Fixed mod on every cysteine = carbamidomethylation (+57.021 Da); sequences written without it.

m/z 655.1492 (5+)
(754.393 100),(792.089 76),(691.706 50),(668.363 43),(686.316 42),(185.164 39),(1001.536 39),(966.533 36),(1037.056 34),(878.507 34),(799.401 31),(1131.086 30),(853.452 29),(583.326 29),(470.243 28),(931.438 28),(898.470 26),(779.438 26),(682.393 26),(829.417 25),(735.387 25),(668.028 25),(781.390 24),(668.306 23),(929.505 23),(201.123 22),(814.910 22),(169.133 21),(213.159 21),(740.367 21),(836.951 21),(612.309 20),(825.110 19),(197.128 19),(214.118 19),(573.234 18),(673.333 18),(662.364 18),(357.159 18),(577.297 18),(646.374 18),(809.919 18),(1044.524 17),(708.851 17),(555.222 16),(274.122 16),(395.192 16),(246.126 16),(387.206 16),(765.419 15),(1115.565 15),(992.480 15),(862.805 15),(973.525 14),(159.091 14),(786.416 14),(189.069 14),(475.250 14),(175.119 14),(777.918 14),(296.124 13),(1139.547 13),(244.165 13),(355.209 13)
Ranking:
1. ESPVCILVLGMAGSGKTTFTQKLIQHAQEK, 99%
Elemental formula: C143H239N39O44S2 | Calculated mass: 3270.7105 Da | Precursor error: -0.3 ppm | Neutral mass: 3270.710 Da | Order taken from the database: E1-C5, G13-S14, G15-K16, T17-K22, A27-K30
Marked peaks: 169.13 -> int. PV-CO, 185.16 -> int. LV-CO, 189.07 -> int. GM, 197.13 -> int. PV, 213.16 -> int. LV, 246.13 -> int. CI-CO, 274.12 -> int. CI, 296.12 -> b3-H2O, 357.16 -> int. PVC, 387.21 -> int. CIL, 395.19 -> b4-H2O, 470.24 -> int. PVCI, 475.25 -> y4, 555.22 -> b5-H2O, 573.23 -> b5, 583.33 -> int. PVCIL, 612.31 -> y5, 668.03 -> y18^3, 668.31 -> b6-H2O, 668.36 -> y18^3 13C, 682.39 -> int. PVCILV, 686.32 -> b6, 691.71 -> y19^3, 735.39 -> y20^3, 740.37 -> y6, 754.39 -> y21^3, 777.92 -> y13-NH3^2, 781.39 -> b7-H2O, 792.09 -> y22^3, 799.40 -> b7, 825.11 -> y23^3, 836.95 -> y14^2, 853.45 -> y7, 862.81 -> y24^3, 898.47 -> b8, 929.51 -> y16^2, 966.53 -> y8, 1001.54 -> y18^2, 1037.06 -> y19^2, 1131.09 -> y21^2

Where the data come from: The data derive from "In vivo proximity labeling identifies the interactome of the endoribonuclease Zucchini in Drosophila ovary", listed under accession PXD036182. Taxonomy: Drosophila melanogaster. Conditions of this sample: material: ovary; genotype: transgenic Zucchini-TurboID; treatment: bait: Zucchini-TurboID; extract: streptavidin-enriched biotinylated peptides. Proteolysis: trypsin. These are HCD spectra acquired on Orbitrap Eclipse.